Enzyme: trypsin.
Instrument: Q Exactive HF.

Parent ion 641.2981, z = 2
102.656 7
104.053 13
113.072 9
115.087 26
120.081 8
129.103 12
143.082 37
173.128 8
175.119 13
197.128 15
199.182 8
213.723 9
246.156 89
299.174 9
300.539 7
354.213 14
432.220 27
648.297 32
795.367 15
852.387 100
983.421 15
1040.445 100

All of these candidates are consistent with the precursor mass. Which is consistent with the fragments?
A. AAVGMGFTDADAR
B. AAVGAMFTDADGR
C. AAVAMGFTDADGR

It's A: AAVGMGFTDADAR. Looking at matched b and y ions, we get 10 for A, 5 for B and 3 for C.

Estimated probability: 0.99
What each peak is: 104.053 imm M | 115.087 a2 | 120.081 imm F | 143.082 b2 | 175.119 y1 | 246.156 y2 | 299.174 b4 | 432.220 y4 | 648.297 y6 | 795.367 y7 | 852.387 y8 | 983.421 y9 | 1040.445 y10